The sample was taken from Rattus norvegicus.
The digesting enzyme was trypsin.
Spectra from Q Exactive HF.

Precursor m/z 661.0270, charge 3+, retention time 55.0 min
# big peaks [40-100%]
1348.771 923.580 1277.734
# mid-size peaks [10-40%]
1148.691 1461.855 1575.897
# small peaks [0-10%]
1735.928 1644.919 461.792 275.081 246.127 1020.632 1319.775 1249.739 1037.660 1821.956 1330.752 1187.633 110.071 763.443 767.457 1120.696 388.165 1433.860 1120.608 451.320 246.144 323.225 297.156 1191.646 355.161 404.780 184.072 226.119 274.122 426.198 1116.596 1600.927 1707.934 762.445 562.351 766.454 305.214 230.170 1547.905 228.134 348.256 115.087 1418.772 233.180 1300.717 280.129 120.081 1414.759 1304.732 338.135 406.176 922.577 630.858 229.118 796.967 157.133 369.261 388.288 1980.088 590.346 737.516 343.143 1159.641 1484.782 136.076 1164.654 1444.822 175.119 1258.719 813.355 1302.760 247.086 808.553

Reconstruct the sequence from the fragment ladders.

Given a precursor m/z of 661.0270 and a charge of 3+, the neutral mass equals 1980.059 Da.

b ladder from the N-terminus, baseline proton = 1.007:
b1 737.516: +736.509 = K(+304.21) with the terminal +304.21
b2 808.553: +71.037 = A
b3 923.580: +115.027 = D
b4 1020.632: +97.052 = P
b5 1148.691: +128.059 = Q
b6 1277.734: +129.043 = E
b7 1348.771: +71.037 = A
b8 1461.855: +113.084 = L/I
b9 1575.897: +114.042 = N
b10 1735.928: +160.031 = C(+57.02)
What remains between the final b ion and the whole peptide (MH+, less water)? 227.13 = a mass that would fit A + R, or L/I + N, or Q + V

The steps fix (tmtpro)-K(tmtpro)ADPQEALNC(cam)<227.13>, where a mass stands for residues that they leave open. Mass does not tell L from I, so L stands for either.

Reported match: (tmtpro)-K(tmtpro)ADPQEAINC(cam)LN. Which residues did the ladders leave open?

Gap 227.13 -> LN (227.127)
The peptide's calculated mass is 1980.060 Da.

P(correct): 99%
Fragment annotation: y2 (246.144), y3 (406.176), b1 (737.516), b1^2 (369.261), b2 (808.553), b2^2 (404.780), b3 (923.580), b4 (1020.632), b5 (1148.691), b6 (1277.734), b7 (1348.771), b8 (1461.855), b9 (1575.897), b10 (1735.928), y2-H2O (228.134), y2-NH3 (229.118), y3-H2O (388.165), b6-NH3^2 (630.858), b7-H2O (1330.752), b8-NH3 (1444.822), a5 (1120.696), a6 (1249.739), a8 (1433.860), a9 (1547.905), a10 (1707.934), int. PQ (226.119), int. C(cam)L-CO (246.127), int. NC(cam)-CO (247.086), int. C(cam)L (274.122), int. NC(cam) (275.081), int. PQE (355.161), int. PQEA (426.198), cleaved tag (305.214)